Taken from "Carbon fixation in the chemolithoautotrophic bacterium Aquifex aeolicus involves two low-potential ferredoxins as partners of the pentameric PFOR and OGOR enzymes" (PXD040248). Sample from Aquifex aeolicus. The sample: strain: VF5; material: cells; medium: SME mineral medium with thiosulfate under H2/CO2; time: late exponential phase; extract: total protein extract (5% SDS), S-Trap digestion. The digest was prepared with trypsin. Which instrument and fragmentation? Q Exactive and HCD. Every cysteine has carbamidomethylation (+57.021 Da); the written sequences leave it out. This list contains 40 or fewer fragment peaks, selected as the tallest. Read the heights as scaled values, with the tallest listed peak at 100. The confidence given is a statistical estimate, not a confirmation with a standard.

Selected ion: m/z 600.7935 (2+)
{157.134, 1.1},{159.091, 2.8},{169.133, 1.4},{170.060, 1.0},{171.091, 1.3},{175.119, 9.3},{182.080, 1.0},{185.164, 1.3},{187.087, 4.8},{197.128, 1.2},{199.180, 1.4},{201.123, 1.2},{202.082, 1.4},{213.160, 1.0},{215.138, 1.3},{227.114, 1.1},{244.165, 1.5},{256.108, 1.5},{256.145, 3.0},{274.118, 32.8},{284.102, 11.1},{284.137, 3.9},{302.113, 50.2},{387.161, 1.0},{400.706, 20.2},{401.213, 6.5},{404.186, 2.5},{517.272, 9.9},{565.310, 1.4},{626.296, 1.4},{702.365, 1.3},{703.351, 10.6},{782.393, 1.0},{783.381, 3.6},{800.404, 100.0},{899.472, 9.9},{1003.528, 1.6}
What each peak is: 175.119 -> y1 | 404.186 -> y3 | 517.272 -> y4 | 703.351 -> y5 | 800.404 -> y6 | 400.706 -> y6(2+) | 899.472 -> y7 | 302.113 -> b2 | 387.161 -> y3-NH3 | 782.393 -> y6-H2O | 783.381 -> y6-NH3 | 284.102 -> b2-H2O | 274.118 -> a2 | 169.133 -> internal VP-CO | 197.128 -> internal VP | 256.145 -> internal PW-CO | 284.137 -> internal PW | 626.296 -> internal PWLND | 159.091 -> imm. W
Candidates:
* DWVPWLNDR 0.99
Mods: none
Molecular formula: C56H77N15O15
Calculated mass: 1199.5724 Da
Explained intensity: 90%
Protein's organism: Aquifex aeolicus
Observed mass: 1199.572 Da